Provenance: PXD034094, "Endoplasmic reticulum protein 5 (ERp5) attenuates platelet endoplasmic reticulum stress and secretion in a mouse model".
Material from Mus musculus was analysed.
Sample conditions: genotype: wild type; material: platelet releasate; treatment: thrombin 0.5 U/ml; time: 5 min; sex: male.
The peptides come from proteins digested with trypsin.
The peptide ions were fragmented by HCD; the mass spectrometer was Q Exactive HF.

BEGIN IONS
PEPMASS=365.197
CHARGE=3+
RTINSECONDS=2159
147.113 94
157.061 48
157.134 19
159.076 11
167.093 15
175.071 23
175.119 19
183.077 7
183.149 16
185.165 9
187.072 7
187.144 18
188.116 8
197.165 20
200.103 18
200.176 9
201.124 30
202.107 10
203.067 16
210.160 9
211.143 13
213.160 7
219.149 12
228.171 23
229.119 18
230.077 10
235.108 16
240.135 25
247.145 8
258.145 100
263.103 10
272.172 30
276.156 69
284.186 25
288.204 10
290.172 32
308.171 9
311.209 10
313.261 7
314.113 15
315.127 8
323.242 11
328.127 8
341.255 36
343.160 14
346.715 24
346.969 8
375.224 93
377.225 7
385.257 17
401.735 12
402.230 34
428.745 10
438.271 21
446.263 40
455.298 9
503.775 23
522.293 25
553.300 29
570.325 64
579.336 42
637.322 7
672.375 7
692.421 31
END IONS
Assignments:
y1 +R	175.119
y2 +P	272.172
y3 +I	385.257
y4 +H(cam)	579.336
y4++	290.172
y5 +I	692.421
y5++	346.715
y7++ +AQ	446.263
y8++ +D	503.775
b2 +SD	203.067
y6-NH3++	402.230
a2	175.071
Putative peptide: SDAQIH(cam)IPR, fairly confident, 90%
Molecular formula: C46H76N16O15
Monoisotopic mass: 1092.5676 Da
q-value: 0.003
Source protein: Alpha-1-antitrypsin 1-4 (Serpina1d, Q00897)
Residues: 300-308
Organism: Mus musculus